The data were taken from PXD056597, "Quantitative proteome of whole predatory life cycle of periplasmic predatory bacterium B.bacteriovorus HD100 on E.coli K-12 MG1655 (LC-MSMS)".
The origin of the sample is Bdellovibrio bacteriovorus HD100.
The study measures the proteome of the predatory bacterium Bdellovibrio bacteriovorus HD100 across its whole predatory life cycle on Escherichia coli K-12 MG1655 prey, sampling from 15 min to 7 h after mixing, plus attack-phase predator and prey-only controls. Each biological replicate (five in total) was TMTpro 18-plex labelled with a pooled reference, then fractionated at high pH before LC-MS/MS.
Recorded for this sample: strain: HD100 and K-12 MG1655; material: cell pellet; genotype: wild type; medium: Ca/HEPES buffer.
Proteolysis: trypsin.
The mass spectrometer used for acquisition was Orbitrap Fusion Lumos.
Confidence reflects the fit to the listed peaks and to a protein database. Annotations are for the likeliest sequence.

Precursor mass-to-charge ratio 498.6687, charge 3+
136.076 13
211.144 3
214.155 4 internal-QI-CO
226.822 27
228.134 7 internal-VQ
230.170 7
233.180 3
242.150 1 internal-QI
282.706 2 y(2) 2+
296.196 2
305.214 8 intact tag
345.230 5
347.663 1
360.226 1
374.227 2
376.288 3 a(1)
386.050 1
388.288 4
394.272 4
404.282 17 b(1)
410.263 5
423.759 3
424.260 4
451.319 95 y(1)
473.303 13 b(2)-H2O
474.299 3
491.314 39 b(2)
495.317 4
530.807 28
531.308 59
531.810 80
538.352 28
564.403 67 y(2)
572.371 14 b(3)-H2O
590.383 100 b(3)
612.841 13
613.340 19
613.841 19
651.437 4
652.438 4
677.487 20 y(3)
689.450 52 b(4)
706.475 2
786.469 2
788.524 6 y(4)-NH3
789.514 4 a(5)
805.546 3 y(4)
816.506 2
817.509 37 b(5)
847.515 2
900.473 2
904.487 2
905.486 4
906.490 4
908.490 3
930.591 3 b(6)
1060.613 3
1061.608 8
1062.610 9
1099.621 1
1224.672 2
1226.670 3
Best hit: (tmtpro)-VSVVQIIK(tmtpro)
P(correct): 99%
PTMs: a TMTpro tag on the N-terminus and a TMTpro tag on K8; Elemental formula: C57[13C]14H126N12[15N]4O17; Precursor mass error: +0.3 ppm; Explained intensity: 56%; Cleavages seen: 7 of 7; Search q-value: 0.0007; Taxon: Bdellovibrio bacteriovorus; Observed mass: 1492.984 Da